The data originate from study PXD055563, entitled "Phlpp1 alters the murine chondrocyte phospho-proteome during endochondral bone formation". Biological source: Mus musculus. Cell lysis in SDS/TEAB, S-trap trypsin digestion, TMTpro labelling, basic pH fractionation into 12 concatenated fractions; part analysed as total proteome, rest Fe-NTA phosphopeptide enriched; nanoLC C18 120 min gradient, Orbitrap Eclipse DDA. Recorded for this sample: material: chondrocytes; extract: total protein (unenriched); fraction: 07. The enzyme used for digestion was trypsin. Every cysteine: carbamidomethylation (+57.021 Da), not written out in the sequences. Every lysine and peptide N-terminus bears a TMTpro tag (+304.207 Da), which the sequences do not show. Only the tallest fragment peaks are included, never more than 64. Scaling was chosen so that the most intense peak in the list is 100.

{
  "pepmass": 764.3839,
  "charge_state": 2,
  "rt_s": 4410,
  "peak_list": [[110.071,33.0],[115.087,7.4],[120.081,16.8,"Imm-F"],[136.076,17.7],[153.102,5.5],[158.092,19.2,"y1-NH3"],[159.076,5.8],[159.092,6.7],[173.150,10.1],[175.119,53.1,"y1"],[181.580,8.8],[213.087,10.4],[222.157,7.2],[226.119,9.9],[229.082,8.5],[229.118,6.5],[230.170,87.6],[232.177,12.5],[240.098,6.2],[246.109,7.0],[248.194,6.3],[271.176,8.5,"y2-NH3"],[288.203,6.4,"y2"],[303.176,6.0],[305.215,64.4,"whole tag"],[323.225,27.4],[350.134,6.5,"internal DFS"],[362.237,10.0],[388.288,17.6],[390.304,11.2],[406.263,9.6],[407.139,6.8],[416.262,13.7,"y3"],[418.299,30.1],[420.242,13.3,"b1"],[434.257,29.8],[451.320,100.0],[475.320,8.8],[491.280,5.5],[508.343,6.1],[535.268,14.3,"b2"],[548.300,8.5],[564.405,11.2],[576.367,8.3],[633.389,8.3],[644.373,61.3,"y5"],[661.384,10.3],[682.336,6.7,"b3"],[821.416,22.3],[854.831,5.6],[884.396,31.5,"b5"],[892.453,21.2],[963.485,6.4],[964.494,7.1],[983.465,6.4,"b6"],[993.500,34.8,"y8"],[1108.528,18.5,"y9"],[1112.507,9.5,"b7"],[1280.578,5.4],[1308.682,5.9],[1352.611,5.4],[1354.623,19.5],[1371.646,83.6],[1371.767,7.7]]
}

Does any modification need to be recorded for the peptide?
No modifications to list.

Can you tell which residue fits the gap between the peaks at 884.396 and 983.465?
Taking the difference yields 99.069, in agreement with valine (V), residue mass 99.068.

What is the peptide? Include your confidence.
1. DDFSDVEQLR | secure, 99%
Likely co-fragmented peptide: EGGLCAALK (2+, m/z 763.95): 451.32 y1, 491.28 b2, 548.30 b3, 564.41 y2, 661.38 b4, 821.42 b5, 892.45 b6, 963.49 b7